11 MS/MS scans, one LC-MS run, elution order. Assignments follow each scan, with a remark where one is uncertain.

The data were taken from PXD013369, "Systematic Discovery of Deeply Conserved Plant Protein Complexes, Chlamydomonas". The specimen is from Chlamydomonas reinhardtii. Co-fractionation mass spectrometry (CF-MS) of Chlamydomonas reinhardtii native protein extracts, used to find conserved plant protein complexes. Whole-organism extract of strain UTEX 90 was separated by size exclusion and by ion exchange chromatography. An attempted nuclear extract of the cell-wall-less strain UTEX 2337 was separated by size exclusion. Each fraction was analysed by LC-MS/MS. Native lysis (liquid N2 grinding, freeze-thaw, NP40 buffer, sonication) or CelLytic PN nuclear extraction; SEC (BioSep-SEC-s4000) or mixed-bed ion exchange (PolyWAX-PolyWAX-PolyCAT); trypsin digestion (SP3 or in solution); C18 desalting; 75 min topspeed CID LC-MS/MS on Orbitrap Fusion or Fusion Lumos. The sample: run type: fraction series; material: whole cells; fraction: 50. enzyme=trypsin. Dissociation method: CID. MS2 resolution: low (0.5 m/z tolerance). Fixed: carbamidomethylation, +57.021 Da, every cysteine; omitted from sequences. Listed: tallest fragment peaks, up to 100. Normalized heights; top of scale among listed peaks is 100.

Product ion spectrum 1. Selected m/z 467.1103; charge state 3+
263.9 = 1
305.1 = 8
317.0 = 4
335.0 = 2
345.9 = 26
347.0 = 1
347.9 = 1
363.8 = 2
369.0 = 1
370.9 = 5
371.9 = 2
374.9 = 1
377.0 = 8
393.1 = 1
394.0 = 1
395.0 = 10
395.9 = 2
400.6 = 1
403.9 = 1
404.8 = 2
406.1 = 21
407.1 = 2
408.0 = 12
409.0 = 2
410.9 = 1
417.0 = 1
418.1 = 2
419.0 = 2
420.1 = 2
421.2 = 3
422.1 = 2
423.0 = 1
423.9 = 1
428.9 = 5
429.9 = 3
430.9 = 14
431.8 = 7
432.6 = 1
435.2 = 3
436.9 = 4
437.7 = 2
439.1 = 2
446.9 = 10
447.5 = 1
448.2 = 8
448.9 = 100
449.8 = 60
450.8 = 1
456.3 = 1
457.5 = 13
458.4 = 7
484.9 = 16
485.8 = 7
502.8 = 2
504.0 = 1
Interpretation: unassigned
Neutral mass: 1398.309 Da

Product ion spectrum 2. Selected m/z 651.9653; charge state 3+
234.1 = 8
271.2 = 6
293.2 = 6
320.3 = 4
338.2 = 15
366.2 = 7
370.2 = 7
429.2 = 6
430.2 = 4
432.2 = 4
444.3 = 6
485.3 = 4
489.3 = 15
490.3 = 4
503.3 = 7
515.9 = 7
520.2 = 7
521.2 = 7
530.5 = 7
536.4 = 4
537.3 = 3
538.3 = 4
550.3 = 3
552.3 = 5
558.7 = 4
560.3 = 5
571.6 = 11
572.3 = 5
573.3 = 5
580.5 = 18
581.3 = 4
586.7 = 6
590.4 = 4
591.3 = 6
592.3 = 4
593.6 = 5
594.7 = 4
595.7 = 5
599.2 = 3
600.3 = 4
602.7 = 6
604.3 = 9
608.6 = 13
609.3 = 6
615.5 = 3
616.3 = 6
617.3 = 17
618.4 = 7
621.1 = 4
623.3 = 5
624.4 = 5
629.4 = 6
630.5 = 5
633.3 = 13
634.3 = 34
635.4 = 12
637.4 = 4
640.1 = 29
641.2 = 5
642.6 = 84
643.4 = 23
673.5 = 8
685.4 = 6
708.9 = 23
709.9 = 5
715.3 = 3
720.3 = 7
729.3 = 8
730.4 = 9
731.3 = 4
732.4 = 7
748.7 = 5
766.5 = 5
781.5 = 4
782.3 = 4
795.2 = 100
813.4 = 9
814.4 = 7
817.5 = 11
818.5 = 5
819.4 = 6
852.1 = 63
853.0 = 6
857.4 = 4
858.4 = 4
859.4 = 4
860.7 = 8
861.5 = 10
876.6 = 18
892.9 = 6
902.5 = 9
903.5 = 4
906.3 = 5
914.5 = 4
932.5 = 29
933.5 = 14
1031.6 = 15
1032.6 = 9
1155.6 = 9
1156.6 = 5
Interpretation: no peptide assigned
Neutral mass: 1952.874 Da

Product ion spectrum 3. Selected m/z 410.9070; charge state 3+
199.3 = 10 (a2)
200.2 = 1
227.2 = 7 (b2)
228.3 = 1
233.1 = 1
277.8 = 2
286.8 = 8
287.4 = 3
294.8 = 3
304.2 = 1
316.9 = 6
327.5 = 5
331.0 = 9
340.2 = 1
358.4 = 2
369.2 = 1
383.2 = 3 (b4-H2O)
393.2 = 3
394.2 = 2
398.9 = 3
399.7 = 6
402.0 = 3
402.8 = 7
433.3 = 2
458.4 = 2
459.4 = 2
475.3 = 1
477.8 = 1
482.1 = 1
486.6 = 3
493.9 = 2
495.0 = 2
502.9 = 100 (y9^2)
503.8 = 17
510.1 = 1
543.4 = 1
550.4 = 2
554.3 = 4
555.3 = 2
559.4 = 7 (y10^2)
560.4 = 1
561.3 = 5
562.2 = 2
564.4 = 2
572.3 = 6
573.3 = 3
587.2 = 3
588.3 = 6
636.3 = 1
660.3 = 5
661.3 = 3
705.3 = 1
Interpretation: LISSDIADLKR (confidence 0.30)
Neutral mass: 1229.699 Da

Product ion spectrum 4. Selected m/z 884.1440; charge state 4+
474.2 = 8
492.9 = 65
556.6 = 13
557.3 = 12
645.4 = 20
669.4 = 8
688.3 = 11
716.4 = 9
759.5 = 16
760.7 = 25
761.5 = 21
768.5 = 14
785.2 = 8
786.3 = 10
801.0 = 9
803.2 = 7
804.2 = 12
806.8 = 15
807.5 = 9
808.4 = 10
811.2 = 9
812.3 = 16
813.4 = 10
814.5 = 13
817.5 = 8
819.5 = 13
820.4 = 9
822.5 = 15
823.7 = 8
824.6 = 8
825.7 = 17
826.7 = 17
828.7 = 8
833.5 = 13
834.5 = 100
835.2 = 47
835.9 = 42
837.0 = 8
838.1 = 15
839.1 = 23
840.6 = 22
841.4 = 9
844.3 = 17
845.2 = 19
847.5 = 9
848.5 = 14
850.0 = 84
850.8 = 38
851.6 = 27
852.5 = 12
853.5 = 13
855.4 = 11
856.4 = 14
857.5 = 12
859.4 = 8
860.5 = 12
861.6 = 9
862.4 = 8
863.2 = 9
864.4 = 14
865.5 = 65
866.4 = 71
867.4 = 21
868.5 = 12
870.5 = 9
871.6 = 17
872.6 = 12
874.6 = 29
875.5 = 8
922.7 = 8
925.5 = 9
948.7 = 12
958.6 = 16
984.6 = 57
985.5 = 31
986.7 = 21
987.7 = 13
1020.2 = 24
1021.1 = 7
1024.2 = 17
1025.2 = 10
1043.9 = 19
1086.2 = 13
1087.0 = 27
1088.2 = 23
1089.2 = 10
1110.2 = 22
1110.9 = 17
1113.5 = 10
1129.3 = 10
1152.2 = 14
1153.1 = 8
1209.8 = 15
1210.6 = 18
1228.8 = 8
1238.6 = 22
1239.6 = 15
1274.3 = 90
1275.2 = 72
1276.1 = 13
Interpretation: unknown
Neutral mass: 3532.547 Da

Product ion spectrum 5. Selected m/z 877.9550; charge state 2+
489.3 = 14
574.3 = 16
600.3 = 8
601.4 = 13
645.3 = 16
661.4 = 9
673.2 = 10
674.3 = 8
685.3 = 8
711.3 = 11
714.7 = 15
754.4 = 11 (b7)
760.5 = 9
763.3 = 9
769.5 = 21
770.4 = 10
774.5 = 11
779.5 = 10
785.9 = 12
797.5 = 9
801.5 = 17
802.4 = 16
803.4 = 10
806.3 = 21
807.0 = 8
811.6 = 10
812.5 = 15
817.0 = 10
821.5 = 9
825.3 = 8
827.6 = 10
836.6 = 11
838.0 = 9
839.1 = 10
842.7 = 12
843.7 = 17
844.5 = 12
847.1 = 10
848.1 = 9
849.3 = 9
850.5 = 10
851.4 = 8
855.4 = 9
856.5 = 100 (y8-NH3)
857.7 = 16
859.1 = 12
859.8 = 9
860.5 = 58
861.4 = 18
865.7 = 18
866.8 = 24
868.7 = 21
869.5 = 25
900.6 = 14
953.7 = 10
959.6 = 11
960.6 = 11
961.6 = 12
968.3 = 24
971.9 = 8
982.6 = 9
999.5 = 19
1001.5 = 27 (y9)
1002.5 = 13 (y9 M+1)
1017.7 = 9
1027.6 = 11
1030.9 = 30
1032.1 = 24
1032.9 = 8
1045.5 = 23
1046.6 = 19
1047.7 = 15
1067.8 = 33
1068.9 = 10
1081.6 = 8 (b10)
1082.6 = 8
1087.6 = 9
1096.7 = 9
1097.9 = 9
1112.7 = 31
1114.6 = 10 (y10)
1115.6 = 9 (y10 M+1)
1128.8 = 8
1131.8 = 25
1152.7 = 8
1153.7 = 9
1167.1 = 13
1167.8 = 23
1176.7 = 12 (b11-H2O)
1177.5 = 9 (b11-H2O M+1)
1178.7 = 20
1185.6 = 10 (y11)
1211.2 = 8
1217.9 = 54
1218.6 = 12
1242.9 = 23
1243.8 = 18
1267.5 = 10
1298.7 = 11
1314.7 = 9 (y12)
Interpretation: AQQLEALQAQLDEAAR (confidence 0.85)
Elemental formula: C73H123N23O27; Theoretical neutral mass: 1753.8959 Da; Neutral mass: 1753.895 Da

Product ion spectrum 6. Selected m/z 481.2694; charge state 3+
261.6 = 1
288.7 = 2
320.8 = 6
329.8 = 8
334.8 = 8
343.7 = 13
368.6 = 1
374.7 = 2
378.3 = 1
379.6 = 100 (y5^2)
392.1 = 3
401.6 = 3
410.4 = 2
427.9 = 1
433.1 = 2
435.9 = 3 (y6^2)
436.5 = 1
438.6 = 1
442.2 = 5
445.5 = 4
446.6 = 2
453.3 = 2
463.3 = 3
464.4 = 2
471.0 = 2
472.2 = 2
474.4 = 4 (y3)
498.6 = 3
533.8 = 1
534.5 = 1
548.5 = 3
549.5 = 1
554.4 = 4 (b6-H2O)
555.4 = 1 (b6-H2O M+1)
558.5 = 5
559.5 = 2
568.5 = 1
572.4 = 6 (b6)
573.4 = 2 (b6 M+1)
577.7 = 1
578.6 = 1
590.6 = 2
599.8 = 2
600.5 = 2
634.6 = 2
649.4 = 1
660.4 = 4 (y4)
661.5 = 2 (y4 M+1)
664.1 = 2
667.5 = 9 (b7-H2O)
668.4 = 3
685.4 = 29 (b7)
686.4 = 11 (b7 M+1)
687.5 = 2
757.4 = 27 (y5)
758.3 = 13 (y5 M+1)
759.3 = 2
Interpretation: EKGVSALPWWLR (confidence 0.95)
Elemental formula: C69H104N18O16; Theoretical neutral mass: 1440.7878 Da; Neutral mass: 1440.786 Da

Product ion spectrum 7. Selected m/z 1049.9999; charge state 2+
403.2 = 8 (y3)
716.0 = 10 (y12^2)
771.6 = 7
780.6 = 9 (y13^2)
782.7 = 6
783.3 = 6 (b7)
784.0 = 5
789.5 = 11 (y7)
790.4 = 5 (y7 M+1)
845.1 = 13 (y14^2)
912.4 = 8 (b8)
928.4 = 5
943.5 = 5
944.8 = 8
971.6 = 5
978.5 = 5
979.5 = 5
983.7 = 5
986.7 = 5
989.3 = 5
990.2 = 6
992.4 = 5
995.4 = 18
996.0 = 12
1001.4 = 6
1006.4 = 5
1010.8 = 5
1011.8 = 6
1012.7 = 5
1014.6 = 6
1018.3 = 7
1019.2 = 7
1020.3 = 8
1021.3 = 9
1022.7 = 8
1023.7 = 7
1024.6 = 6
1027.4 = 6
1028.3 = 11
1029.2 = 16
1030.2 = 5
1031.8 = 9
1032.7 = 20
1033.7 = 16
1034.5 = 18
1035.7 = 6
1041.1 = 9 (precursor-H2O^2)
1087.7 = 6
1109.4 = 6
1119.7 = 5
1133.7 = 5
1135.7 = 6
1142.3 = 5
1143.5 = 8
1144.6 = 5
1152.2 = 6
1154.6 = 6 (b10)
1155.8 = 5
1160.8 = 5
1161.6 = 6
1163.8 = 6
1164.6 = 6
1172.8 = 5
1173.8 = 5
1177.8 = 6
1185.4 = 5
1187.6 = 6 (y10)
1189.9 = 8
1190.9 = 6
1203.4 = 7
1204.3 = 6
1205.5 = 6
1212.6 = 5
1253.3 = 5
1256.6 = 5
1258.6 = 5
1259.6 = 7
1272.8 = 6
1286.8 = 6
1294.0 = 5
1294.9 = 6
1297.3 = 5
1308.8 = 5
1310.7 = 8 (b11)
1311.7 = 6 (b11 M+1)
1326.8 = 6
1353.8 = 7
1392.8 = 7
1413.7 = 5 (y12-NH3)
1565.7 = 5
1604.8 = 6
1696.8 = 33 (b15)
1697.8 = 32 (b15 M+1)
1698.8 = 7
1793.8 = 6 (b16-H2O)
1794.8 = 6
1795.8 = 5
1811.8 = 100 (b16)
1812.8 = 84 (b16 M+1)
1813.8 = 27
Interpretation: [-17.0265]-QGLEEENEELRGTIDDLR (confidence 0.95)
Elemental formula: C86H139N25O36; Theoretical neutral mass: 2097.9815 Da; Neutral mass: 2097.985 Da

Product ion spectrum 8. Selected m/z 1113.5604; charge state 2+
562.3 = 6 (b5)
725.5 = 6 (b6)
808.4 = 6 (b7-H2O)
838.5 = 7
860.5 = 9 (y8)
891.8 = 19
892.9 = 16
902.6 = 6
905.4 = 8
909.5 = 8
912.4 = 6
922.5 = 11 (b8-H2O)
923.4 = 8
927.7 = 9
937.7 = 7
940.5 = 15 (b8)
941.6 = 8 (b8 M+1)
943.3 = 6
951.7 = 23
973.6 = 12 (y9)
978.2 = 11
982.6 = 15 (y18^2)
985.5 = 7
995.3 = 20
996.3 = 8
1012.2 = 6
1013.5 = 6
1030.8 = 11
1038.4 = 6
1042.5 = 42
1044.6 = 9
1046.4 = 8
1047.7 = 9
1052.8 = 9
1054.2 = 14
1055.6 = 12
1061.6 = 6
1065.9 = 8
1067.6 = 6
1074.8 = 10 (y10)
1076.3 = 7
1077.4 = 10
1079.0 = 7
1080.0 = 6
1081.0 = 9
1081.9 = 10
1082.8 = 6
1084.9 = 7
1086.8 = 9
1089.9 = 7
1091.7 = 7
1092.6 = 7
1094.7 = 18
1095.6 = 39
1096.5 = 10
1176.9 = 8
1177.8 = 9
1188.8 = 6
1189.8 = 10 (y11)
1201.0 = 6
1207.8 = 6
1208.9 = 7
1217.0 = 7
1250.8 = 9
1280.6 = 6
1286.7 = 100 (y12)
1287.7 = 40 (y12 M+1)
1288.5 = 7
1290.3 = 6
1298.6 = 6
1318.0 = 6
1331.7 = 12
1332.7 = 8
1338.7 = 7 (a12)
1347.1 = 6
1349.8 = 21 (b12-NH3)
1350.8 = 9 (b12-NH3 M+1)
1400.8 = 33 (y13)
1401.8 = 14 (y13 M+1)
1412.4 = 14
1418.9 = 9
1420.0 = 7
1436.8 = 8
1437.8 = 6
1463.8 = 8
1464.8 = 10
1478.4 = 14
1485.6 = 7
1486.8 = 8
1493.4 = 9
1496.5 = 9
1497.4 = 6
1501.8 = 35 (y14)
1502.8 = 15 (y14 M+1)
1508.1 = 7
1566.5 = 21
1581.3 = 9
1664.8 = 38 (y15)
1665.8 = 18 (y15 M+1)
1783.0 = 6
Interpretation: VYEGIYTNPDTLEESVVAVK (confidence 0.90)
Elemental formula: C100H156N22O35; Theoretical neutral mass: 2225.1103 Da; Neutral mass: 2225.106 Da

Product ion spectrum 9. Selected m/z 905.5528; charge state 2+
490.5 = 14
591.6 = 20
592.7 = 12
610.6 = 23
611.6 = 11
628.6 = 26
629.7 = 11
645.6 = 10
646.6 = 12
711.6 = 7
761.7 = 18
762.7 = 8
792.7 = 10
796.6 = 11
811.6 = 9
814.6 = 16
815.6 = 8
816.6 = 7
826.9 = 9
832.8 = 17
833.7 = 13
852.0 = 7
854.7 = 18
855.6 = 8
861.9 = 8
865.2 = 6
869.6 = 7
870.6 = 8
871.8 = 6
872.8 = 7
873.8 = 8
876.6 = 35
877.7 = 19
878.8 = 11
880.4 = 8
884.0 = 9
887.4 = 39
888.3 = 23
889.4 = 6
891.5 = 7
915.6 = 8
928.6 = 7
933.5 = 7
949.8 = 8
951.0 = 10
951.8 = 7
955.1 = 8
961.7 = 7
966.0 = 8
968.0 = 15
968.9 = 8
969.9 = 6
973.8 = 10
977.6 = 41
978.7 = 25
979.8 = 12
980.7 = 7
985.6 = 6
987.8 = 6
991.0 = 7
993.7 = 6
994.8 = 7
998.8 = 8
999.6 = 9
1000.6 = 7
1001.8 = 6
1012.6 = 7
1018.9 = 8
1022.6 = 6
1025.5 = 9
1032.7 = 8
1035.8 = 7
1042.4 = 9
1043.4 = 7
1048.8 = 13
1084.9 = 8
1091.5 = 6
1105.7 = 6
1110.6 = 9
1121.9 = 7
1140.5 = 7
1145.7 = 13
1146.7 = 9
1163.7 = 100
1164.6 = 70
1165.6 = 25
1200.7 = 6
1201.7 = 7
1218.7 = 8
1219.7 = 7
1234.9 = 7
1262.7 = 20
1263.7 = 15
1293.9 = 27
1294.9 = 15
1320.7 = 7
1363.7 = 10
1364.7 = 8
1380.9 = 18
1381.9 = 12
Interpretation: no confident match
Neutral mass: 1809.091 Da

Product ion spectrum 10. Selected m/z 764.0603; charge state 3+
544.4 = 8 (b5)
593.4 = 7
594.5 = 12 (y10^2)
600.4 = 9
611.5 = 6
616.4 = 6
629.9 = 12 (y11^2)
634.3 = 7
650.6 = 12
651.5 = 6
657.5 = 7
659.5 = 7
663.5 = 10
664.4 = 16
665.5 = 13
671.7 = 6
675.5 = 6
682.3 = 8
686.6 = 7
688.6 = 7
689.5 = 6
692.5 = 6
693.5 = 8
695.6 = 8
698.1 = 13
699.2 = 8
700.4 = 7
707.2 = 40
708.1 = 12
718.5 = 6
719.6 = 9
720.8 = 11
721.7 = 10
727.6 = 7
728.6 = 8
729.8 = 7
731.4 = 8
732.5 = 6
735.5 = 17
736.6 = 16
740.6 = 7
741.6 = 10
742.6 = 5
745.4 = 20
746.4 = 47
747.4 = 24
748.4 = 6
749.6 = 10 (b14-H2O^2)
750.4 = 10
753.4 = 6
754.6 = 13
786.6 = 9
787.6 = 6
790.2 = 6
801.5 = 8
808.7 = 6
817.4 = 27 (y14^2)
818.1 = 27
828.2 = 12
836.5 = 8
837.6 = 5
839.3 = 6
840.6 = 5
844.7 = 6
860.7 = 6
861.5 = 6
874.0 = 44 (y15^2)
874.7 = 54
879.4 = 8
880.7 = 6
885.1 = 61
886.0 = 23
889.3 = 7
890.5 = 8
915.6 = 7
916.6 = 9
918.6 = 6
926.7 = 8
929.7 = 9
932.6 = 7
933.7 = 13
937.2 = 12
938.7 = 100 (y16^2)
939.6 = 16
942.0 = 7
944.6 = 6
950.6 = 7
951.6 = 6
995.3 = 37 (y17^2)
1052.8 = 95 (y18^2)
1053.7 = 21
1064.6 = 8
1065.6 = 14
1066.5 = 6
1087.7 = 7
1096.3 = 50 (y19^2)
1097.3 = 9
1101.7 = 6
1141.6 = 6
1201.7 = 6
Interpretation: VSDLELDFLAGLLEMDPEKR (confidence 0.45)
Neutral mass: 2289.159 Da

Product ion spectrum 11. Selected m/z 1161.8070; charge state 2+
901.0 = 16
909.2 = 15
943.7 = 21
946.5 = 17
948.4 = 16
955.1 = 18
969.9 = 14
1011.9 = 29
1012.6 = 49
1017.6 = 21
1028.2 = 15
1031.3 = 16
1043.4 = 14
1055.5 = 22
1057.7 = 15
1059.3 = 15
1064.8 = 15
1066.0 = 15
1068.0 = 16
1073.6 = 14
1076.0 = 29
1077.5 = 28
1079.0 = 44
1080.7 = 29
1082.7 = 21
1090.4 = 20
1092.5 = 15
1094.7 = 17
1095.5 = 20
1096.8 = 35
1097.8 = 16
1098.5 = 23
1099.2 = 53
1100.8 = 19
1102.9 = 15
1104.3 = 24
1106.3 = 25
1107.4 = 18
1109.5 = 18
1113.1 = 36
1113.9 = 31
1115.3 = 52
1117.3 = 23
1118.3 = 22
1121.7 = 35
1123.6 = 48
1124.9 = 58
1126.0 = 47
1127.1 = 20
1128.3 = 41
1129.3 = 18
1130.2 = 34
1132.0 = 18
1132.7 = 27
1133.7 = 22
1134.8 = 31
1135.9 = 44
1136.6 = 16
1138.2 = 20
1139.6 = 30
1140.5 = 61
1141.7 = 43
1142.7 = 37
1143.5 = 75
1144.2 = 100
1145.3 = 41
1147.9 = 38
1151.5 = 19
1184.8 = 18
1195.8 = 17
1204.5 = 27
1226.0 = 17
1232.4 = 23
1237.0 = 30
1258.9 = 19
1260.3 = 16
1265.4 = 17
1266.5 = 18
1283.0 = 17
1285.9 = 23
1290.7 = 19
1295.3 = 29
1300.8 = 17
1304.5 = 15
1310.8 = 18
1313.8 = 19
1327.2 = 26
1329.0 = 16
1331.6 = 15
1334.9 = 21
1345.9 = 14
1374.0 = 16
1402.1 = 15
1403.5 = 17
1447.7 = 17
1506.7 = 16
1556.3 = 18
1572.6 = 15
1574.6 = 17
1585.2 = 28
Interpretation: none found
Neutral mass: 2321.599 Da